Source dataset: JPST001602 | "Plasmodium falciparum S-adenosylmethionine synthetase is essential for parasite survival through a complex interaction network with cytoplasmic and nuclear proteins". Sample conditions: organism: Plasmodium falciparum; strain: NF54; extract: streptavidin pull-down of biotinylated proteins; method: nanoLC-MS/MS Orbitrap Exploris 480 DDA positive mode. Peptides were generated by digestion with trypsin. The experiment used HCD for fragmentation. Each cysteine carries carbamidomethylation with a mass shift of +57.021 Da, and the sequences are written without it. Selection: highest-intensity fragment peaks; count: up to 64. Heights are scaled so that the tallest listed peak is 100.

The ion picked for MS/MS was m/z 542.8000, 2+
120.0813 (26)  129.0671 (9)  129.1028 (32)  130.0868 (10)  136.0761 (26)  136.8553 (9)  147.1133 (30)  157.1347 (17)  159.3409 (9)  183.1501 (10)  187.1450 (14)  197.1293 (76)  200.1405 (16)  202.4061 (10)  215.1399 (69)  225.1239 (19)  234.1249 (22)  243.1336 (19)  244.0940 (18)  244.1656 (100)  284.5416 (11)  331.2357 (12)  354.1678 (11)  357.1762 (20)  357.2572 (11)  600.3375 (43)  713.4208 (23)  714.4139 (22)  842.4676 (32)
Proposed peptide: ELEINELPK
Reliability: 99%
PTMs: none; Chemical formula: C48H81N11O17; Error: +3.9 ppm; Matched intensity: 58%; Bond coverage: 5 of 8; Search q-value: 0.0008
Explained peaks:
- y_1-H2O, 129.10
- y_1-NH3, 130.09
- y_1, 147.11
- a_2, 215.14
- b_2-H2O, 225.12
- b_2, 243.13
- int(NE), 244.09
- y_2, 244.17
- b_3-H2O, 354.17
- int(EIN), 357.18
- y_5, 600.34
- y_6, 713.42
- y_7, 842.47